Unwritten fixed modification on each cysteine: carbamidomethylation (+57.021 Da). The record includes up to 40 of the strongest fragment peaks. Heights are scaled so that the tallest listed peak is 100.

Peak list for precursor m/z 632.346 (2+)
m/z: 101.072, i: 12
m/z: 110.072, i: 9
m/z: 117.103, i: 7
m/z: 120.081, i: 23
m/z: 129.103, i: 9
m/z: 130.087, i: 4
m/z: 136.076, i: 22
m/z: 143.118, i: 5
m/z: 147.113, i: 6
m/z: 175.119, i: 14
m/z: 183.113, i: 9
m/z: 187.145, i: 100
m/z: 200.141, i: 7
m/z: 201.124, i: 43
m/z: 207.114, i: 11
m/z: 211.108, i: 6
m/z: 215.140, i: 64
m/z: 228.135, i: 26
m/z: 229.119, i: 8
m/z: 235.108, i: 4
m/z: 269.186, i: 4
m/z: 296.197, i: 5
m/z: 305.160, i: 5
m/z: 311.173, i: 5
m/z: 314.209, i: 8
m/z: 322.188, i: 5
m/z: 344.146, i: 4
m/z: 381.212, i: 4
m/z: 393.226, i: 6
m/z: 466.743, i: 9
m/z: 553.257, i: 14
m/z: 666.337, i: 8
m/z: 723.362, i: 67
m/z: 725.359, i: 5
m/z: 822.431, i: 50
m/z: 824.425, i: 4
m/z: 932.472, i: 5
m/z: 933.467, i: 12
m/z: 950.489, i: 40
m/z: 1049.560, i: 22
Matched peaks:
ion	m/z
y1	175.119
y2	322.188
y3	393.226
y4	553.257
y5	666.337
y6	723.362
y7	822.431
y8	950.489
y9	1049.560
b2	215.140
b3	314.209
y2-NH3	305.160
y8-NH3	933.467
b3-H2O	296.197
a2	187.145
internal-VQ-CO	200.141
internal-VQ	228.135
imm. Q	101.072
imm. F	120.081
Peptide: TLVQVGLCAFR - 99%
Modifications: only the fixed ones; Formula: C56H94N16O15S; Monoisotopic mass: 1262.6805 Da; Matched intensity: 72%; Bond coverage: 9 of 10; Precursor neutral mass: 1262.677 Da

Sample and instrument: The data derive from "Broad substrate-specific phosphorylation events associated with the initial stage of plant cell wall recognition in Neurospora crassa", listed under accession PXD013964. This one is from Neurospora crassa. Sample conditions: strain: FGSC 2489; genotype: wild type; medium: Vogel's salts, pre-grown on 2% sucrose; treatment: D-xylose; dose: 2 mM; time: 2 minute. Peptides were produced with trypsin as the protease. MS/MS acquired on Q Exactive.